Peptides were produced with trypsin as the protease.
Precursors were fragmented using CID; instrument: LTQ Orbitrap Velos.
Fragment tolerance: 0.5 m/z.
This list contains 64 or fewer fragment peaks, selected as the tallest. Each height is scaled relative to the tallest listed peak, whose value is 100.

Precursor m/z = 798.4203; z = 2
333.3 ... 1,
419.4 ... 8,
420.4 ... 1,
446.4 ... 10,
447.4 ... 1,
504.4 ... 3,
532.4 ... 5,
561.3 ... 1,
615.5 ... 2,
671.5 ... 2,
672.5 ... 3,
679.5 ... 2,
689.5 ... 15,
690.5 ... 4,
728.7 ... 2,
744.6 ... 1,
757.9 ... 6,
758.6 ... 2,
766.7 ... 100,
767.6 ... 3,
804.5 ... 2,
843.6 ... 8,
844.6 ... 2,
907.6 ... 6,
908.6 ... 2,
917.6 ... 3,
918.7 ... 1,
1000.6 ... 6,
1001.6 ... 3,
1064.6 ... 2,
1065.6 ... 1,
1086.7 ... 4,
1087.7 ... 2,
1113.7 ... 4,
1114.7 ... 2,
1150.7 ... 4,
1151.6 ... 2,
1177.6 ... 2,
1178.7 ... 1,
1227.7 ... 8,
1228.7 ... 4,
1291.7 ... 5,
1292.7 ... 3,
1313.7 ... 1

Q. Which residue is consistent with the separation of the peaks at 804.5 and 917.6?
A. A difference of 113.1 is observed; it matches leucine or isoleucine (L/I), residue mass 113.1.

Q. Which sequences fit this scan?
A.
1. (itraq8)-NIM(ox)LDQDITGR | 0.99

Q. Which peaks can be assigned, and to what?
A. 333.3 [y(3)] | 419.4 [b(1)] | 420.4 [b(1) isotope] | 446.4 [y(4)] | 447.4 [y(4) isotope] | 504.4 [a(2)] | 532.4 [b(2)] | 671.5 [y(6)-H2O] | 672.5 [y(6)-NH3] | 679.5 [b(3)] | 689.5 [y(6)] | 690.5 [y(6) isotope] | 804.5 [y(7)] | 907.6 [b(5)] | 908.6 [b(5) isotope] | 917.6 [y(8)] | 918.7 [y(8) isotope] | 1064.6 [y(9)] | 1065.6 [y(9) isotope] | 1150.7 [b(7)] | 1151.6 [b(7) isotope]